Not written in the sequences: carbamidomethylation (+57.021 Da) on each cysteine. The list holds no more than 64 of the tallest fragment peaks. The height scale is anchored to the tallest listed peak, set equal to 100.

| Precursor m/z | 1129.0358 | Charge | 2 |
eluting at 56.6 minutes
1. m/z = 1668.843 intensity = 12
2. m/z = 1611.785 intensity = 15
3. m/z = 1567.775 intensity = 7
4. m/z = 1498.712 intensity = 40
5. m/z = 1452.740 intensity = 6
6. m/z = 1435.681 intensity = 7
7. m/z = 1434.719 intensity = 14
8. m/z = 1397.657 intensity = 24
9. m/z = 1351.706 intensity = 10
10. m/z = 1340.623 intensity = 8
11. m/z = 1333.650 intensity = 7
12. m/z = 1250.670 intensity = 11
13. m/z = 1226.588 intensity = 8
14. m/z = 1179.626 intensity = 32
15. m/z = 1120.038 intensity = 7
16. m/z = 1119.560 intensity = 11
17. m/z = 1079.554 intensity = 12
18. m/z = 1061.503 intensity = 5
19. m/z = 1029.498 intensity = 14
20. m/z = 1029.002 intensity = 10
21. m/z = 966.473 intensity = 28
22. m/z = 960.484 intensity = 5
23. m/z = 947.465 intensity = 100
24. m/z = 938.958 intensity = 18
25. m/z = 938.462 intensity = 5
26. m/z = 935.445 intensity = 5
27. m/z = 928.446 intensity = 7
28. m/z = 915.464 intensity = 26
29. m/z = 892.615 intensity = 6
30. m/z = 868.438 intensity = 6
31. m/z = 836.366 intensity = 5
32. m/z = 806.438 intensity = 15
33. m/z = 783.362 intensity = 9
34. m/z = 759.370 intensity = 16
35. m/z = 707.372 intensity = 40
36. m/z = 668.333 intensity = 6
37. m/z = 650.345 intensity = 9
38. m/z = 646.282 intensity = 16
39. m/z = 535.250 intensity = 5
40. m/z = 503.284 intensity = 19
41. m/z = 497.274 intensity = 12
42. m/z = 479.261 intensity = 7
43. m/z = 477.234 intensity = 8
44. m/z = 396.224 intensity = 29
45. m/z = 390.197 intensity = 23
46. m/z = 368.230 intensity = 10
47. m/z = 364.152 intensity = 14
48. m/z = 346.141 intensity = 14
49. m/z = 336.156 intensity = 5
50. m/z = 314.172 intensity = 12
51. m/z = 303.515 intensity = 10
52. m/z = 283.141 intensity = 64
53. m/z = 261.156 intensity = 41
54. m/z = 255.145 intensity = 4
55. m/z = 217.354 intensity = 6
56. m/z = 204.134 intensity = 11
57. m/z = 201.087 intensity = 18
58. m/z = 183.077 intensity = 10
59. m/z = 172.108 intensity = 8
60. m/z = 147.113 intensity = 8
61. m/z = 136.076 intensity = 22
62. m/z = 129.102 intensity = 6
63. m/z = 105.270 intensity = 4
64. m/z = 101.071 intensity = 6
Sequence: [+26.0157]-SSYPGQITGNM[+15.9949]ICVGFLEGGK
Posterior probability: 80%
Runners-up: another sequence or form (confidence 20%)
Explained peaks:
ion	m/z
y(1)+	147.113
y(2)+	204.134
y(3)+	261.156
y(4)+	390.197
y(5)+	503.284
y(6)+	650.345
y(7)+	707.372
y(8)+	806.438
y(9)+	966.473
y(10)+	1079.554
y(11)+	1226.588
y(12)+	1340.623
y(13)+	1397.657
y(14)+	1498.712
y(15)+	1611.785
y(18)++	947.465
y(19)++	1029.002
b(2)+	201.087
b(3)+	364.152
b(6)+	646.282
b(7)+	759.370
y(1)-H2O+	129.102
y(13)-CH4SO+	1333.650
y(18)-CH4SO++	915.464
y(18)-H2O++	938.462
y(18)-NH3++	938.958
b(2)-H2O+	183.077
b(3)-H2O+	346.141
a(3)+	336.156
precursor-H2O++	1120.038
int(PGQ)	283.141
int(PGQI)	396.224
int(PGQIT)	497.274
imm Q	101.071
imm Y	136.076
y(19)++ iso1	1029.498

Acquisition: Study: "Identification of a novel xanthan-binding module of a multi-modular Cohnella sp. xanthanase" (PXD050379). The specimen is from Cohnella sp. Conditions of this sample: strain: 56 VKM B-36720; genome: JAZDQE000000000; material: culture supernatant (secretome); extract: in-gel tryptic digest. The digesting enzyme was trypsin. Mass spectrometer: Q Exactive HF. Fragmentation method: HCD.